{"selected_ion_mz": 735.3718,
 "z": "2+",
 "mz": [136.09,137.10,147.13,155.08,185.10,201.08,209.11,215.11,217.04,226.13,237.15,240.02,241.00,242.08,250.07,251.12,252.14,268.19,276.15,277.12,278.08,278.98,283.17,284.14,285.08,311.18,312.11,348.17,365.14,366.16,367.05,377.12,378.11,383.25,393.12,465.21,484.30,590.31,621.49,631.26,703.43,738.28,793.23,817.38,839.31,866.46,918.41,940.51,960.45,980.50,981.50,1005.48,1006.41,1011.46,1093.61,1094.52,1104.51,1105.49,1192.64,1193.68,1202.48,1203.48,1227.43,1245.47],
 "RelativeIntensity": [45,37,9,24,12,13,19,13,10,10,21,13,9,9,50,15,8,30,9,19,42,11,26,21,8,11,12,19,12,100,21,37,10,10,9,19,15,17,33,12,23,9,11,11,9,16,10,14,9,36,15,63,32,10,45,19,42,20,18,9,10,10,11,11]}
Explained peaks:
y1 +K(+8.01): 155.08
y2 +L: 268.19
y3 +D: 383.25
y4 +T: 484.30
y5 +F: 631.26
y7 +GE: 817.38
y8 +T: 918.41
y9 +S: 1005.48
y10 +V: 1104.51
y11(2+) +H: 621.49
b3 +DLH: 366.16
b4 +V: 465.21
b8: 839.31
b11 +FTD: 1202.48
b3-H2O: 348.17
a2: 201.08
b3 isotope: 367.05
y9 isotope: 1006.41
y10 isotope: 1105.49
b11 isotope: 1203.48
ID: DLHVSTGEFTDLK(+8.01) (near certain, 99%)
Modified residues: a heavy SILAC label on K13
Molecular formula: C58[13C]6H100N14[15N]2O23
Monoisotopic mass: 1468.7289 Da
Precursor error: +0.1 ppm
Share of listed intensity explained: 39%
From protein: Centromere/kinetochore protein zw10 homolog (ZW10, O43264)
Protein positions: 84-96
Observed mass: 1468.729 Da

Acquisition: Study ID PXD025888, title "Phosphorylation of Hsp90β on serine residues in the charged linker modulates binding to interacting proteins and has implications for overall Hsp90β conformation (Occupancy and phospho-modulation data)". The biological material was derived from Homo sapiens. The instrument was Orbitrap Fusion. Low-resolution MS/MS; allow 0.5 m/z on fragment masses.